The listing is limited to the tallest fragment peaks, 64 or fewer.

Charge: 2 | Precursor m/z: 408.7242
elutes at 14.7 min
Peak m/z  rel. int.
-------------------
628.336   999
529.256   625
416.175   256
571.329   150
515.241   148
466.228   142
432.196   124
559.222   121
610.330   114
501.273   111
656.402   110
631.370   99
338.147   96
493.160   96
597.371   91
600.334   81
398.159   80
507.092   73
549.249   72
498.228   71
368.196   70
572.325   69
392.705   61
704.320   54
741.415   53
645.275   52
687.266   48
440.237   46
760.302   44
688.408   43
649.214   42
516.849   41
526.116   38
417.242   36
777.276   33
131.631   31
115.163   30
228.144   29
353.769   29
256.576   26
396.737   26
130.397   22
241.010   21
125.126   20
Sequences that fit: {"GDKDIVIG": "probable"}
Modifications: none
Molecular formula: C35H61N9O13
Cleavage: one end was not made by the enzyme
Peak identities:
* 628.336 = b6
* 529.256 = b5
* 416.175 = b4
* 610.330 = b6-H2O
* 600.334 = a6
* 741.415 = b7

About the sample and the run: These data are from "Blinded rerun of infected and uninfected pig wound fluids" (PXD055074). The sample derives from Sus scrofa domesticus. The protein sample was treated with trypsin for digestion. Instrument: timsTOF HT.